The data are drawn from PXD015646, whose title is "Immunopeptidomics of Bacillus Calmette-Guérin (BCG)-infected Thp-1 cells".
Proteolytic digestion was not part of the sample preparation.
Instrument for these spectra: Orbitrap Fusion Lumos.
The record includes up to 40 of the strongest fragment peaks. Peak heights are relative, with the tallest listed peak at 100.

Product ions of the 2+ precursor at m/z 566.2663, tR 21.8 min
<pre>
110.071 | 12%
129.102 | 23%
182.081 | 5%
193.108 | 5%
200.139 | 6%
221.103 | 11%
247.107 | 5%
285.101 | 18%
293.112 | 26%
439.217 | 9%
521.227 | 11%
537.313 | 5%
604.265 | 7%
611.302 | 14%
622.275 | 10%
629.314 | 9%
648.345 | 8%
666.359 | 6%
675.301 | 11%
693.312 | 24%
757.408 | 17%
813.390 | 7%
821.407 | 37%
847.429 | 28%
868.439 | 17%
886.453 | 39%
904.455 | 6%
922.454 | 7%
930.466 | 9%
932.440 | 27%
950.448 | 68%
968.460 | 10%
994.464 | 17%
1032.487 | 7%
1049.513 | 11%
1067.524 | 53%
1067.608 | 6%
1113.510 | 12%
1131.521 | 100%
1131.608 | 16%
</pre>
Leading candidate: HM[+15.9949]HVTAKEY
Confidence: 99%
PTMs: oxidation on M2; Theoretical neutral mass: 1130.5179 Da; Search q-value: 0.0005; Protein match: Translation initiation factor eIF2B subunit epsilon (EIF2B5, Q13144); Protein positions: 288-296; Stretches of unproven order: H3-V4
Peak labels: immonium H at 110.07, y1 at 182.08, internal AK at 200.14, b2-CH4SO at 221.10, b2 at 285.10, y2-H2O at 293.11, y3 at 439.22, b4 at 521.23, b5-H2O at 604.27, y5 at 611.30, b5 at 622.28, b6-CH4SO at 629.31, b6-H2O at 675.30, b6 at 693.31, b7-CH4SO at 757.41, b7 at 821.41, y7 at 847.43, b8-CH4SO at 886.45, a8 at 922.45, y8-CH4SO at 930.47, b8-H2O at 932.44, b8 at 950.45, y8 at 994.46, p at 1131.52